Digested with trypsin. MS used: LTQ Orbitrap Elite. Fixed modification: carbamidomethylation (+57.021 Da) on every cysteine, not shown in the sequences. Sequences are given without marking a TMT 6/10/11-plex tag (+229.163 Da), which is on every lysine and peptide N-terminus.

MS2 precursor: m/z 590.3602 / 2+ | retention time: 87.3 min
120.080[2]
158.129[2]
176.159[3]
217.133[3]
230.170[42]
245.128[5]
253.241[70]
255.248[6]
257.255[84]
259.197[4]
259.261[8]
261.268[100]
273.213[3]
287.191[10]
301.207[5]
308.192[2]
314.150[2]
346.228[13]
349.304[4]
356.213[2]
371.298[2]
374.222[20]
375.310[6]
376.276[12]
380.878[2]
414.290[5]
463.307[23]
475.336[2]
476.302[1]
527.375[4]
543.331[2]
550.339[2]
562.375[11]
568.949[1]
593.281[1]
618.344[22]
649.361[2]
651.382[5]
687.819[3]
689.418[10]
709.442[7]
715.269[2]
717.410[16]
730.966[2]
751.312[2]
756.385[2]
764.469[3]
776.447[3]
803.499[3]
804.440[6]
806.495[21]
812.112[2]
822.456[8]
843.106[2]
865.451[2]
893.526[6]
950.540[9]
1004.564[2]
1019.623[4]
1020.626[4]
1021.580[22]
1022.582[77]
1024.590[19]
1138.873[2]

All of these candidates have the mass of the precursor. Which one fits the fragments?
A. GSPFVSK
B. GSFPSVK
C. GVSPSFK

A, sequence GSPFVSK. Per candidate, the matched b and y ions number 11 for A, 9 for B and 4 for C.

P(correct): 0.99
Peak assignments: 120.080 (imm(F)); 230.170 (cleaved tag); 259.197 (a1); 287.191 (b1); 346.228 (a2); 356.213 (b2-H2O); 374.222 (b2); 376.276 (y1); 463.307 (y2); 562.375 (y3); 618.344 (b4); 689.418 (a5); 709.442 (y4); 717.410 (b5); 776.447 (a6); 804.440 (b6); 806.495 (y5); 893.526 (y6)